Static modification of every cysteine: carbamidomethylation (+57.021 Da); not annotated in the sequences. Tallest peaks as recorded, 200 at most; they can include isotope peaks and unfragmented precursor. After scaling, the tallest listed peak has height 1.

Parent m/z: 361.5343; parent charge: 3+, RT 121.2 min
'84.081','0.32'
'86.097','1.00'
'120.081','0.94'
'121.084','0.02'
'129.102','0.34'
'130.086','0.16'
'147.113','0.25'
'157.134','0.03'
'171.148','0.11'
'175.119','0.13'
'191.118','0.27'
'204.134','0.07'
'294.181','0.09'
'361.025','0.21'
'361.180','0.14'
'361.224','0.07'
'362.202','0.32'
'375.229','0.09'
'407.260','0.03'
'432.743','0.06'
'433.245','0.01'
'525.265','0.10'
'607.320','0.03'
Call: AFDDKVLFK
Confidence: confident
Alternative assignments: -
Modifications: none
Intensity explained: 76%
Cleavages seen: 5 of 8
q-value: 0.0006
Protein: Probable ATP-binding protein YbiT (ybiT, Q88IR3)
Protein's organism: Pseudomonas putida
Measured neutral mass: 1081.581 Da
Matched peaks: {"84.08": "Imm-K-NH3", "86.10": "Imm-L/I", "120.08": "Imm-F", "121.08": "Imm-F isotope", "129.10": "y1-H2O", "130.09": "y1-NH3", "147.11": "y1", "191.12": "a2", "204.13": "y3^2", "294.18": "y2", "375.23": "y6^2", "407.26": "y3", "432.74": "y7^2", "433.25": "y7^2 isotope"}

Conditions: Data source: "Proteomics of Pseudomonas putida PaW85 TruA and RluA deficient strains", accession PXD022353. Sample origin: Pseudomonas putida KT2440. Recorded for this sample: strain: PaW85 (KT2440 isogenic); material: whole cells; genotype: truA deletion; medium: M9 glucose + casamino acids; time: mid-log phase. The protein sample was treated with trypsin for digestion. Acquired on LTQ Orbitrap XL.